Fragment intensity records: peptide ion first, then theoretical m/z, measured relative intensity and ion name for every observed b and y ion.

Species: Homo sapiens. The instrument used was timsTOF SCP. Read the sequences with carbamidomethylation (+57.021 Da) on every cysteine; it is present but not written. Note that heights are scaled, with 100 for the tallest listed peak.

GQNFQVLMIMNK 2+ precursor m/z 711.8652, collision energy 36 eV
261.156	38	y2+
300.130	64	b3+
392.196	100	y3+
447.199	35	b4+
505.280	75	y4+
575.257	34	b5+
636.321	34	y5+
674.326	43	b6+
749.405	61	y6+
787.410	25	b7+
848.473	35	y7+
918.450	19	b8+
976.532	32	y8+
1031.534	14	b9+
1123.600	52	y9+
1237.643	15	y10+

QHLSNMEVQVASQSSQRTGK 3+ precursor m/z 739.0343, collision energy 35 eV
379.209	64	b3+
446.236	59	y8++
461.283	76	y4+
489.752	90	y9++
589.342	62	y5+
676.374	57	y6+
688.368	38	y13++
711.324	41	b6+
763.406	69	y7+
770.365	18	b14++
840.367	69	b7+
875.431	89	y16++
975.489	8	y18++
1044.019	100	y19++
1049.533	31	y10+
1067.494	58	b9+

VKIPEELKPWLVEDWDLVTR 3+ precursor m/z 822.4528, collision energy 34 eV
228.171	73	b2+
341.255	100	b3+
452.730	5	y7++
667.398	99	b11++
696.393	20	b6+
764.893	36	y12++
789.425	65	y6+
828.941	35	y13++
932.006	29	b15++
937.572	46	b8+
1033.495	20	y8+
1063.052	61	y17++
1095.596	48	b18++

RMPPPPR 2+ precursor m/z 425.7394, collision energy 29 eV
272.172	36	y2+
288.149	92	b2+
369.224	44	y3+
385.202	45	b3+
466.277	34	y4+
482.254	30	b4+
563.330	100	y5+
579.307	38	b5+
676.360	41	b6+
694.370	50	y6+

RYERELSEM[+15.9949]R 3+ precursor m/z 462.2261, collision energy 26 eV
303.161	69	b4++
322.154	70	y2+
449.214	72	b3+
451.197	9	y3+
467.741	71	b7++
468.732	59	y7++
532.262	100	b8++
533.253	68	y8++
538.229	59	y4+
605.780	52	b9++
614.785	40	y9++
651.313	49	y5+

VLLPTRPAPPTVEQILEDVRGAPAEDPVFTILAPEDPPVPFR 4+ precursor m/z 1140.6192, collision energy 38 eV
419.240	74	y3+
473.298	82	b9++
527.272	52	y9++
562.790	100	y10++
621.882	5	b12++
712.414	70	y6+
726.398	58	y13++
799.932	35	y14++
827.441	24	y7+
956.484	27	y8+
1053.536	48	y9+
1055.546	56	y19++
1124.573	52	y10+
1237.658	28	y11+
1325.732	63	b25++

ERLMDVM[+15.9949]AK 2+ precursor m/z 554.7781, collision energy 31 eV
286.151	37	b2+
365.185	26	y3+
464.254	43	y4+
530.276	36	b4+
579.281	21	y5+
645.302	94	b5+
710.321	23	y6+
744.371	100	b6+
823.405	25	y7+
891.406	38	b7+
962.443	53	b8+

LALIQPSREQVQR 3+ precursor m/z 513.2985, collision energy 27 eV
298.213	34	b3+
411.297	14	b4+
500.270	100	y8++
530.305	21	y4+
539.355	37	b5+
564.299	83	y9++
620.841	68	y10++
677.383	93	y11++
712.902	70	y12++
723.440	37	b7+

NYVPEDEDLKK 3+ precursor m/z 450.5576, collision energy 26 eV
275.208	78	y2+
278.114	73	b2+
377.182	50	b3+
487.245	94	y8++
603.277	9	b5+
618.311	18	y10++
632.361	29	y5+
747.388	100	y6+

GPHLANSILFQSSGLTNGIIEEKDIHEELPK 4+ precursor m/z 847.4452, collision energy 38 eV
179.128	6	y3++
405.224	37	b4+
452.256	72	b9++
476.262	51	b5+
486.292	65	y4+
554.803	88	y9++
590.305	100	b6+
615.335	67	y5+
677.337	92	b7+
683.846	84	y11++
740.388	72	y12++
790.421	58	b8+
865.478	35	y7+
903.505	48	b9+
1061.555	54	y19++
1299.177	6	y23++
1399.234	6	y25++

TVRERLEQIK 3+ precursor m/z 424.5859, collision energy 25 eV
260.197	12	y2+
321.688	11	b5++
357.224	10	b3+
378.230	12	b6++
388.255	13	y3+
442.751	28	b7++
458.267	12	y7++
486.267	15	b4+
506.780	100	b8++
517.298	12	y4+
563.322	16	b9++
630.382	6	y5+
786.483	8	y6+
915.526	11	y7+
1012.553	5	b8+